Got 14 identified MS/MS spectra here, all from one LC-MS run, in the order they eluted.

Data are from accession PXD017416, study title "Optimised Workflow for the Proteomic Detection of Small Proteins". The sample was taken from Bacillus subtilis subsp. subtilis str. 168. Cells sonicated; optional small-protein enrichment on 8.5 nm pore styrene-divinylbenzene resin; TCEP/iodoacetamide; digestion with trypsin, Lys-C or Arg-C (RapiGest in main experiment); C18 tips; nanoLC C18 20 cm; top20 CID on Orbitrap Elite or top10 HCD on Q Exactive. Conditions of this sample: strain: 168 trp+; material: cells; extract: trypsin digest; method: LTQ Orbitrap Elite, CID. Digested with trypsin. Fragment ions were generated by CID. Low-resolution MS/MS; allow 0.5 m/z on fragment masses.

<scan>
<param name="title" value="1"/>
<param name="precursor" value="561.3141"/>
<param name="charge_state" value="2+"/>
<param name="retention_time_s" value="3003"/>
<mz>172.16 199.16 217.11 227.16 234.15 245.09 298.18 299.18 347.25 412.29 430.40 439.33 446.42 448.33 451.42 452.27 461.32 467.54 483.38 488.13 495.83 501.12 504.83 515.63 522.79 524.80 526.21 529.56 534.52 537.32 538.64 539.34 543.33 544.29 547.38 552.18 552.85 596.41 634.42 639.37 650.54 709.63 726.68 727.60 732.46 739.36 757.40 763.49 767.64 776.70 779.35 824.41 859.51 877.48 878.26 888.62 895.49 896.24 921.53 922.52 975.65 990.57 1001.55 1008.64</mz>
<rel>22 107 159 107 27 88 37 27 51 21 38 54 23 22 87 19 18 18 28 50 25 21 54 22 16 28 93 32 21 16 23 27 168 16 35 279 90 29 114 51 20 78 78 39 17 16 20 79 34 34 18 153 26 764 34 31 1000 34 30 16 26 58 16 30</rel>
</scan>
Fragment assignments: 895.49 [y8]; 552.18 [precursor-H2O^2]; 824.41 [y7]; 199.16 [a2]; 227.16 [b2]; 526.21 [y4]; 990.57 [y9-H2O]; 504.83 [y9^2]; 639.37 [y5]; 298.18 [b3]; 1008.64 [y9]; 596.41 [b6]; 483.38 [b5]; 975.65 [b9]; 448.33 [y8^2]
Top candidate: IIAGQLSYEK (prob. 0.99)
Backbone bonds with an ion: 6 of 9

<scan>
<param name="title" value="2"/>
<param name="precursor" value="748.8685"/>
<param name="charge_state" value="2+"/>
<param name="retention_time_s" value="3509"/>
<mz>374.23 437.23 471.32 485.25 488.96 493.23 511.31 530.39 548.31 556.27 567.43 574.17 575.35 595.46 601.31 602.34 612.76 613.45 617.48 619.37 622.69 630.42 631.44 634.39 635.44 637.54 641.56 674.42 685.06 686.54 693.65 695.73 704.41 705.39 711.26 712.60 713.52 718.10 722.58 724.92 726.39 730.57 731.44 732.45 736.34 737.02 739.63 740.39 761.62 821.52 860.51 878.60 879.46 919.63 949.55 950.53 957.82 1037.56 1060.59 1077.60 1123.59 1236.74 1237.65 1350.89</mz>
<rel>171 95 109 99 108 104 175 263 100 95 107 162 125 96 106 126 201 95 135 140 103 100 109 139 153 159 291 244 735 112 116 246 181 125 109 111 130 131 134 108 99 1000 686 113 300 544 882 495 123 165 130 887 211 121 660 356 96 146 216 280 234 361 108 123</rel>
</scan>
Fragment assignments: 878.60 [y7]; 739.63 [precursor-H2O^2]; 685.06 [y12^2]; 949.55 [y8]; 1236.74 [b12]; 950.53 [y8 13C]; 641.56 [y11^2]; 1077.60 [y9]; 530.39 [b6-H2O]; 674.42 [y5]; 1123.59 [b11]; 1060.59 [y9-NH3]; 879.46 [y7 13C]; 511.31 [y4]; 374.23 [y3]; 821.52 [y6]; 619.37 [b7]; 602.34 [b7-NH3]; 1237.65 [b12 13C]; 601.31 [b7-H2O]; 548.31 [b6]
Top candidate: GASGFQAGFYHLNK (prob. 0.99)
Backbone bonds with an ion: 10 of 13

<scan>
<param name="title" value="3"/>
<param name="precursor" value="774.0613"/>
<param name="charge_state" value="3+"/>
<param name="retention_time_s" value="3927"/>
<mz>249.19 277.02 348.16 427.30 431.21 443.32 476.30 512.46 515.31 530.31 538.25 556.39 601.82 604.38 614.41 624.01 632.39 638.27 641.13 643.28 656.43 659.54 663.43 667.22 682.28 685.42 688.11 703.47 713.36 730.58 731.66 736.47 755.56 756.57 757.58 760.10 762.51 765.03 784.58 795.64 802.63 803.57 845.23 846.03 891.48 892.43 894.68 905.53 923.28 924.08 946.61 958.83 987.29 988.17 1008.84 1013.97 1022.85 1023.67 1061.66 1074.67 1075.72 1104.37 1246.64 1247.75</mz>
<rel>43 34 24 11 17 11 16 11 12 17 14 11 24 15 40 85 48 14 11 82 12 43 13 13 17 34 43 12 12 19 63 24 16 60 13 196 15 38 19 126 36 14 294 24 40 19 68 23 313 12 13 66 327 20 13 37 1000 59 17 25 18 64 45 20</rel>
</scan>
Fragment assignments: 1022.85 [y21^2]; 987.29 [y20^2]; 923.28 [y18^2]; 845.23 [y16^2]; 760.10 [y14^2]; 795.64 [y15^2]; 624.01 [y11^2]; 894.68 [y17^2]; 958.83 [y19^2]; 1104.37 [y22^2]; 632.39 [b7]; 1246.64 [y11]; 688.11 [y12^2]; 249.19 [a2]; 614.41 [b7-H2O]; 802.63 [b9]; 277.02 [b2]; 1074.67 [b12]; 348.16 [b3]; 905.53 [y8]; 1247.75 [y11 13C]; 1075.72 [b12 13C]; 803.57 [b9 13C]
Top candidate: LYAGAGVVAGSKPEDELQETSAK (prob. 0.99)
Backbone bonds with an ion: 12 of 22

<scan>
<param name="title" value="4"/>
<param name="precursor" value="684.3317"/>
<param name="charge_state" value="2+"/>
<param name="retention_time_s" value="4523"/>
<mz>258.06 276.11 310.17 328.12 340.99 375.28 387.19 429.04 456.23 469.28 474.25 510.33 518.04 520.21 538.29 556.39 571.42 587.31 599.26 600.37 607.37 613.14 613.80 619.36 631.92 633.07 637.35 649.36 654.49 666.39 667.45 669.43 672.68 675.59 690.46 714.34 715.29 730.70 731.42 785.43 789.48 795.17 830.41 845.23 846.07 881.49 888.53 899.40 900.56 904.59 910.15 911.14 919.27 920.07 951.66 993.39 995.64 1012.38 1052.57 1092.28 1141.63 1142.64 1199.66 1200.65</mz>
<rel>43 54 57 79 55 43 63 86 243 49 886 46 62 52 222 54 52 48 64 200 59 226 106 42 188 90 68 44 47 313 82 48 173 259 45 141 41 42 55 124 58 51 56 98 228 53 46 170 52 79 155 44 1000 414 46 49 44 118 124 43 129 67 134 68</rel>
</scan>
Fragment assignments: 675.59 [precursor-H2O^2]; 899.40 [y7]; 714.34 [y5]; 1141.63 [y9]; 785.43 [y6]; 1012.38 [y8]; 904.59 [a8]; 637.35 [b6-NH3]; 1142.64 [y9 13C]; 599.26 [y4]; 276.11 [y2]; 881.49 [y7-H2O]; 900.56 [y7 13C]; 571.42 [y9^2]; 469.28 [b4]; 654.49 [b6]; 715.29 [y5 13C]
Top candidate: LLELNADYC[Carbamidomethyl]EK (prob. 0.90)
Backbone bonds with an ion: 7 of 10

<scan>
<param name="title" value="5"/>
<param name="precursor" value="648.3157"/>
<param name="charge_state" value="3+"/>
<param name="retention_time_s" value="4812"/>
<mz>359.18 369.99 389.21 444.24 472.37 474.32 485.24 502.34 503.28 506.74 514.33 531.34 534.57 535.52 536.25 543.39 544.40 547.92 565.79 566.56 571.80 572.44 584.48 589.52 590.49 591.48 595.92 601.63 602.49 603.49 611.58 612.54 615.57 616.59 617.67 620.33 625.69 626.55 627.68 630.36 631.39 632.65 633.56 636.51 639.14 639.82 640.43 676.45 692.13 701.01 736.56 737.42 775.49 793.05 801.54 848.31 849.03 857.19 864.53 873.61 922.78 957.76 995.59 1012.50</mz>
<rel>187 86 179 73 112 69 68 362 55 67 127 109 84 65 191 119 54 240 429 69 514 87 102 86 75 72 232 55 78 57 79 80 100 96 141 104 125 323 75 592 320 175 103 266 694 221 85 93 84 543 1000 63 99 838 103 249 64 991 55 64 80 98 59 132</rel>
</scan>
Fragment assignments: 736.56 [y13^2]; 857.19 [y15^2]; 793.05 [y14^2]; 701.01 [y12^2]; 571.80 [y10^2 or y15^3]; 636.51 [y11^2]; 536.25 [y9^2]; 359.18 [b3]; 543.39 [b5]; 472.37 [b4]; 801.54 [b7]; 615.57 [y16^3]; 922.78 [y16^2]; 444.24 [a4]; 544.40 [b5 13C]
Top candidate: VMQIAEEAPHIYEAADR (prob. 0.99)
Backbone bonds with an ion: 8 of 16

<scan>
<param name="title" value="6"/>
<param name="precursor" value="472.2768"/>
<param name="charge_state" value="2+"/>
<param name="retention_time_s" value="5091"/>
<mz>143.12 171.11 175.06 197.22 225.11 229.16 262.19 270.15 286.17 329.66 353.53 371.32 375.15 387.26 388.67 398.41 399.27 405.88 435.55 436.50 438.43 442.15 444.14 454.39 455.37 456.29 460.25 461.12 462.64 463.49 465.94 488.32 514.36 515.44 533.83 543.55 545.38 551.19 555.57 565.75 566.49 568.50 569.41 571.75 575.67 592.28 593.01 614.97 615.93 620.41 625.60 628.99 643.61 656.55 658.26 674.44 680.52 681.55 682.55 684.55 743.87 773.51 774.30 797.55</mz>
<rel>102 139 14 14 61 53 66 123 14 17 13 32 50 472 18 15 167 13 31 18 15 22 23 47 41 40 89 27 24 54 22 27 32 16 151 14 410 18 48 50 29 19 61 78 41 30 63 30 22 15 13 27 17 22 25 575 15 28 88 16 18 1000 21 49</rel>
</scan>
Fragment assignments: 773.51 [y7]; 674.44 [y6]; 387.26 [y7^2]; 545.38 [y5]; 399.27 [b4]; 171.11 [b2]; 270.15 [b3]; 143.12 [a2]; 682.55 [b7]; 262.19 [y2]; 569.41 [b6]; 375.15 [y3]; 797.55 [b8]; 456.29 [b5]; 371.32 [a4]; 488.32 [y4]
Top candidate: GIVEGLLDK (prob. 0.99)
Backbone bonds with an ion: 7 of 8

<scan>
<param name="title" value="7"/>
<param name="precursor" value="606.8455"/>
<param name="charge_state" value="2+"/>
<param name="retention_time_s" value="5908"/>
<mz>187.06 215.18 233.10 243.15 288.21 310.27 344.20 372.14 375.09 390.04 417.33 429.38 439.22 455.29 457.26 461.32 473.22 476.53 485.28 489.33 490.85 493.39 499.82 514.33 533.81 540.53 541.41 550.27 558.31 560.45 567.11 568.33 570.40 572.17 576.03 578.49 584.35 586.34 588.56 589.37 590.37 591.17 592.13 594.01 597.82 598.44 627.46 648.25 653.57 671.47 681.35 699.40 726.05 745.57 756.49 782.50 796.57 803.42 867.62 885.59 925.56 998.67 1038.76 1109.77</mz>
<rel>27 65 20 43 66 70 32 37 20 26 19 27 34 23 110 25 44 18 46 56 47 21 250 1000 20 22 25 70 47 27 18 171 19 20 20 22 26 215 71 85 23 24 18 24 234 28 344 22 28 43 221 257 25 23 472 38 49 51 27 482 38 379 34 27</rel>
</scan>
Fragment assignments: 514.33 [y4]; 885.59 [y7]; 756.49 [y6]; 998.67 [y8]; 627.46 [y5]; 699.40 [b6]; 499.82 [y8^2]; 597.82 [precursor-H2O^2]; 681.35 [b6-H2O]; 586.34 [b5]; 568.33 [b5-H2O]; 457.26 [b4]; 310.27 [b3-H2O]; 288.21 [y2]; 215.18 [b2]; 796.57 [b7]; 558.31 [a5]; 671.47 [a6]; 925.56 [b8]; 439.22 [b4-H2O]; 429.38 [a4]; 417.33 [y3]
Top candidate: ITIEELPELR (prob. 0.99)
Backbone bonds with an ion: 7 of 9

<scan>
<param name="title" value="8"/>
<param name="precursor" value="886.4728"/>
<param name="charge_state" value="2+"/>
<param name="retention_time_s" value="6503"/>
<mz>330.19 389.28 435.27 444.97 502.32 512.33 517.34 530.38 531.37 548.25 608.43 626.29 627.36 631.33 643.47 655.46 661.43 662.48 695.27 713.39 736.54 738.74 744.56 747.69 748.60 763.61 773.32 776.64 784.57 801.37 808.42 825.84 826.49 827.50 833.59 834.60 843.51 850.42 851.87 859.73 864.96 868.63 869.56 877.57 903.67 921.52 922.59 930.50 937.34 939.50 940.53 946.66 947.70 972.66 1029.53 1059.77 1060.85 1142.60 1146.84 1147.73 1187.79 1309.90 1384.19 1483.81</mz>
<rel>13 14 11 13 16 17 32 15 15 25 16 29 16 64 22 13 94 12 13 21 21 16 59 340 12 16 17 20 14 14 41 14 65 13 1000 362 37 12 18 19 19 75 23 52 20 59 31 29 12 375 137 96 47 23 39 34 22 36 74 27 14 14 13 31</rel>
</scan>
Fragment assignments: 833.59 [y7]; 939.50 [b8]; 834.60 [y7 13C]; 747.69 [y13^2]; 940.53 [b8 13C]; 946.66 [y8]; 1146.84 [y10]; 826.49 [b7]; 921.52 [b8-H2O]; 877.57 [precursor-H2O^2]; 947.70 [y8 13C]; 808.42 [b7-H2O]; 1059.77 [y9]; 922.59 [b8-H2O 13C]; 626.29 [b5]; 1147.73 [y10 13C]; 1060.85 [y9 13C]; 736.54 [y6]; 713.39 [b6]; 389.28 [y3]; 827.50 [b7 13C]
Top candidate: YDPSYSLIPPHLTLR (prob. 0.99)
Backbone bonds with an ion: 7 of 14

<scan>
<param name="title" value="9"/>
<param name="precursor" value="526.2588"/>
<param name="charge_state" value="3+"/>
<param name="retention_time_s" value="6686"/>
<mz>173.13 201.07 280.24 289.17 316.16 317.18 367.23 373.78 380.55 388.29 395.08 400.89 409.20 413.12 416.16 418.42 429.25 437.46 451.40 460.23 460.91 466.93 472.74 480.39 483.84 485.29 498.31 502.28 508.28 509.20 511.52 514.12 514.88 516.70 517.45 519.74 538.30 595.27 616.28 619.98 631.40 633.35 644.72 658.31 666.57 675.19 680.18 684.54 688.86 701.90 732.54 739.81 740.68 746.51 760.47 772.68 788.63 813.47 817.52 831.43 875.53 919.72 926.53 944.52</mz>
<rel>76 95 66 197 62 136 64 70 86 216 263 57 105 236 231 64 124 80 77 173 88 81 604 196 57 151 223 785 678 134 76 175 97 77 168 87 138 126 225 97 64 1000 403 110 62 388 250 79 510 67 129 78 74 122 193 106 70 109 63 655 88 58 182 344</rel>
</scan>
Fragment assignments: 633.35 [y5]; 502.28 [y4]; 831.43 [b8]; 472.74 [b9^2]; 688.86 [y12^2]; 644.72 [b12^2]; 944.52 [b9]; 416.16 [b8^2]; 388.29 [y3]; 289.17 [y2]; 760.47 [b7]; 926.53 [b9-H2O]; 485.29 [y4-NH3]; 538.30 [b10^2]; 317.18 [y5^2]; 595.27 [b11^2]; 746.51 [y6]; 409.20 [y7^2]; 201.07 [b2]; 173.13 [a2]; 373.78 [y6^2]; 701.90 [b13^2]; 631.40 [b6]; 817.52 [y7]
Top candidate: TVESDVEALMNVNR (prob. 0.99)
Backbone bonds with an ion: 9 of 13

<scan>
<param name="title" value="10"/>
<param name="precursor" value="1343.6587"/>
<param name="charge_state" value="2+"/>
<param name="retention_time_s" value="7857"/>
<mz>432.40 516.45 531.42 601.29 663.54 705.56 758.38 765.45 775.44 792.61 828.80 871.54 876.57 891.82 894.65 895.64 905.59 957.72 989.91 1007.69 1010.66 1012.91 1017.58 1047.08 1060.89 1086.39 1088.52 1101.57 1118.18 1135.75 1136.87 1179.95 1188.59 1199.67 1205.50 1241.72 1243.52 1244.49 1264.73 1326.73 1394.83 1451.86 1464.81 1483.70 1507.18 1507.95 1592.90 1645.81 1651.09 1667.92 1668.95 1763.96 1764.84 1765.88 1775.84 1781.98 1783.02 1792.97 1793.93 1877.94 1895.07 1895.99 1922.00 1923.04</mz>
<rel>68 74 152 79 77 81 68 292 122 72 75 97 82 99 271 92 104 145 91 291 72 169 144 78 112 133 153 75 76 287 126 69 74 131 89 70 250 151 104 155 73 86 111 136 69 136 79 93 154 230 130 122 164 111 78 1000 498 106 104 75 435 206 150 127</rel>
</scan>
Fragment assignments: 1781.98 [y15]; 1783.02 [y15 13C]; 1895.07 [y16]; 765.45 [y7]; 1007.69 [y9]; 1135.75 [y10]; 894.65 [y8]; 1243.52 [y21^2]; 1667.92 [y14]; 1895.99 [y16 13C]; 1012.91 [y17^2]; 531.42 [y5]; 1922.00 [b16]; 1507.95 [y13]; 1086.39 [y18^2]; 1199.67 [y20^2]; 1668.95 [y14 13C]; 1923.04 [b16 13C]; 1136.87 [y10 13C]; 775.44 [b7-NH3]; 1763.96 [y15-H2O]; 1792.97 [b15]; 905.59 [b8]; 1793.93 [b15 13C]; 1264.73 [y11]; 891.82 [y15^2]; 895.64 [y8 13C]; 876.57 [y8-H2O]; 1775.84 [b15-NH3]; 663.54 [b6]; 1877.94 [y16-NH3]; 516.45 [b5]; 1394.83 [a12]; 792.61 [b7]; 432.40 [y4]
Top candidate: SNSNLFEINC[Carbamidomethyl]NEEKLESFVTALK (prob. 0.99)
Backbone bonds with an ion: 15 of 22

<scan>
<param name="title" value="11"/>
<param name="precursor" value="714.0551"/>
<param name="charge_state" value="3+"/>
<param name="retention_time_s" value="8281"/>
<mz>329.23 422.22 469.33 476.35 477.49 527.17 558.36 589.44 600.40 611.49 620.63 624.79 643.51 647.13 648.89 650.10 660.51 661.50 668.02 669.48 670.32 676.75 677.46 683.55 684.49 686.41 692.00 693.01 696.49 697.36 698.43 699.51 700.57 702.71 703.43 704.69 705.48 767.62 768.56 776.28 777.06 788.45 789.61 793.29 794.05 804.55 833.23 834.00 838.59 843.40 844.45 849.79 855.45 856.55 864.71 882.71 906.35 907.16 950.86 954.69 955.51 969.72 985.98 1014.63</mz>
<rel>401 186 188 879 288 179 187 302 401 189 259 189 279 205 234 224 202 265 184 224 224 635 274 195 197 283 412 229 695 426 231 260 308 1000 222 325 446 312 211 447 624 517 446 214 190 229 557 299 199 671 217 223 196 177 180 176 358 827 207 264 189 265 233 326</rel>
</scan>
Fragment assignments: 476.35 [y4]; 676.75 [b14^2]; 833.23 [b17^2]; 788.45 [y7]; 776.28 [b16^2]; 329.23 [y3]; 906.35 [b18^2]; 767.62 [b16-H2O^2]; 589.44 [y5]; 477.49 [y4 13C]; 643.51 [y12^2]; 954.69 [b10]; 620.63 [b13^2]; 660.51 [y6]; 855.45 [b9]; 955.51 [b10 13C]; 611.49 [b13-H2O^2]; 668.02 [b14-H2O^2]
Top candidate: QLGASGVLEVGNNIQAIFGPR (prob. 0.90)
Backbone bonds with an ion: 8 of 20

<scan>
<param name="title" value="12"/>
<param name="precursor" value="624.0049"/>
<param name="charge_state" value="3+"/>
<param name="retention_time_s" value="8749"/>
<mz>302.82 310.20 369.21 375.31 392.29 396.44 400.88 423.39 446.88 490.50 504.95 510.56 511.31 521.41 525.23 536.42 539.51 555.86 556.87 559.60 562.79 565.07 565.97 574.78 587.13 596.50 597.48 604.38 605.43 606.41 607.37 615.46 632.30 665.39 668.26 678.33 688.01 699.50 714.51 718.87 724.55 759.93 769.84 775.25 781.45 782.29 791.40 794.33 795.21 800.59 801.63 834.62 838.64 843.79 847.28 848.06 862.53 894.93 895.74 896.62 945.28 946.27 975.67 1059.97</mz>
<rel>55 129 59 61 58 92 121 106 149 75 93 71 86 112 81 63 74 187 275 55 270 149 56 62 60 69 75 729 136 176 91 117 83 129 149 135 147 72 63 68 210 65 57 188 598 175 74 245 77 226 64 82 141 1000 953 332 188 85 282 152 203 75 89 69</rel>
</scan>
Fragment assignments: 843.79 [y14^2]; 895.74 [y7]; 794.33 [y6]; 724.55 [b13^2]; 862.53 [b8 or b15^2]; 896.62 [y7 13C]; 668.26 [b12^2]; 665.39 [y5]; 310.20 [y2]; 423.39 [y3]; 504.95 [y8^2]; 975.67 [b9]; 699.50 [b7]; 536.42 [y4]
Top candidate: ALPAQFAYITEELLYK (prob. 0.99)
Backbone bonds with an ion: 9 of 15

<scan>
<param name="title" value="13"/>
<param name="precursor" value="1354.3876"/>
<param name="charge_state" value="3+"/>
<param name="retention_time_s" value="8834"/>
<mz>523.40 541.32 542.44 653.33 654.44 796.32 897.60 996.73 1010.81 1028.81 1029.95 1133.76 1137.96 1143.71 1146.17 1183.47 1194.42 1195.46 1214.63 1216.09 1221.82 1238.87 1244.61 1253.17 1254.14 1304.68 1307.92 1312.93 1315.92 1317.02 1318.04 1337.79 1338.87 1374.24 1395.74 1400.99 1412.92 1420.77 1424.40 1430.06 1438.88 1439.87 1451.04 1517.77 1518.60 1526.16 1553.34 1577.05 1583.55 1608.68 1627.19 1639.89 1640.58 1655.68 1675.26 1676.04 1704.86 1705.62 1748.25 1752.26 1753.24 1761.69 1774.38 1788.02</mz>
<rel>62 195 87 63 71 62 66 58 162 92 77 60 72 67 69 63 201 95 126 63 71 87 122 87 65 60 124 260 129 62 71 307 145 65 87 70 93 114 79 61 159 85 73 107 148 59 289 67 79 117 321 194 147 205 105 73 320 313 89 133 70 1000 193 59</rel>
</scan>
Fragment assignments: 1704.86 [y33^2 or b33^2]; 1337.79 [b12]; 1194.42 [b23^2]; 541.32 [y5]; 1438.88 [b13]; 1338.87 [b12 13C]; 1752.26 [b34-H2O^2]; 1315.92 [y13]; 1214.63 [y12]; 1420.77 [b13-H2O]; 1517.77 [b29^2 or b14-H2O]; 1675.26 [y16]; 1028.81 [y10]; 542.44 [y5 13C]; 1253.17 [y36^3]; 1238.87 [b11]; 1439.87 [b13 13C]; 1424.40 [b27^2]; 1029.95 [y10 13C]; 1451.04 [b28-H2O^2]; 1137.96 [b22^2]; 654.44 [y6]; 1221.82 [b11-NH3]; 1143.71 [y11]; 897.60 [b8]; 653.33 [b6]; 1317.02 [y13 13C]; 523.40 [y5-H2O]; 1526.16 [y30^2]; 1788.02 [y17]
Top candidate: AAYPIHMINNIVTPSMAGHPSAIVFLTADAFGVLPPISK (prob. 0.90)
Backbone bonds with an ion: 15 of 38

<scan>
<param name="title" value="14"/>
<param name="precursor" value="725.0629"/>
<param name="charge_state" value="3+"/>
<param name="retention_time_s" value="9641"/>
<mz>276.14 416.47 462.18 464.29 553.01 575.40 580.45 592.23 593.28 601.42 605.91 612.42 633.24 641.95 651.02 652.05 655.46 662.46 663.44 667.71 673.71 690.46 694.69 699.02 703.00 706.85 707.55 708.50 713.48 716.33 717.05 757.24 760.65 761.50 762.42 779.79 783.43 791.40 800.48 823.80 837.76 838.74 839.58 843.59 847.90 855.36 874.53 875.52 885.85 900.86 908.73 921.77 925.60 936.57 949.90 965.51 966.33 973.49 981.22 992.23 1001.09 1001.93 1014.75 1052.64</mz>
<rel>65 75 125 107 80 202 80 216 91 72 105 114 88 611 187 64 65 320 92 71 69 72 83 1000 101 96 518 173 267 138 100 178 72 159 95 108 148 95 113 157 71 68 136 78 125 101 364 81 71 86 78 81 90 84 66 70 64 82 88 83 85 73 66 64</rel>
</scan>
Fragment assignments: 592.23 [y5]; 839.58 [b10]; 464.29 [y4]; 717.05 [b17-H2O^2]; 791.40 [b18^2]; 593.28 [y5 13C]; 1001.09 [y21^2]; 580.45 [b7-H2O]; 553.01 [b13-H2O^2]; 965.51 [y20^2]; 276.14 [y2]; 655.46 [b8]
Top candidate: TAAAALVGALLAVSGAIMQGMTR (prob. 0.90)
Backbone bonds with an ion: 7 of 22